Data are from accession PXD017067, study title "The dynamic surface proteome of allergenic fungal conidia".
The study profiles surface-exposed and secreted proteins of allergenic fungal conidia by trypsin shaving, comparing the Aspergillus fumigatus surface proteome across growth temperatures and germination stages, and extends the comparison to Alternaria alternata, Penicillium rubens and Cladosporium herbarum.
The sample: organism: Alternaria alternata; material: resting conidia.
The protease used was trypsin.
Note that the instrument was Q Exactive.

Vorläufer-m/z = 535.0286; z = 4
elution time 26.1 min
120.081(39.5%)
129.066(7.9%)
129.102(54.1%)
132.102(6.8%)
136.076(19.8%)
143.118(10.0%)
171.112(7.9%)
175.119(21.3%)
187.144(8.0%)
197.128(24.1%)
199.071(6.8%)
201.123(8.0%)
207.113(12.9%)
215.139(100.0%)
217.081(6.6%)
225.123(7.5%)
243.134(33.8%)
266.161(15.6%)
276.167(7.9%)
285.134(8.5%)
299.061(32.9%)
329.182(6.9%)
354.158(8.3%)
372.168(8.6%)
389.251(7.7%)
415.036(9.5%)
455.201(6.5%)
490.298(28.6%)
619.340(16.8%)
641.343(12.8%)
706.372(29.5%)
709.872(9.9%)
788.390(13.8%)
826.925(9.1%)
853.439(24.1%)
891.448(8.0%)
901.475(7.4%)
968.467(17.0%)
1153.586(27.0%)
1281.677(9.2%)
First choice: IEIESFHKGKDFSETLTR
P(correct): 99%
Other candidates: none found
Chemical formula: C95H149N25O31
Calculated mass: 2136.0851 Da
Mass error: +0.1 ppm
Source protein: Endoplasmic reticulum chaperone BIP (AA0117_g6657, A0A177D9G3)
Precursor neutral mass: 2136.085 Da
Ion assignments:
120.081,immonium F
175.119,y1
199.071,internal-ES-H2O
215.139,a2
217.081,internal-ES
225.123,b2-H2O
243.134,b2
266.161,internal-HK
276.167,y2
285.134,internal-FH
354.158,internal-SFH-H2O
372.168,internal-SFH
389.251,y3
490.298,y4
619.340,y5
641.343,y11²⁺
706.372,y6
709.872,y12²⁺
826.925,y14²⁺
853.439,y7
891.448,y15²⁺
968.467,y8
1153.586,y10
1281.677,y11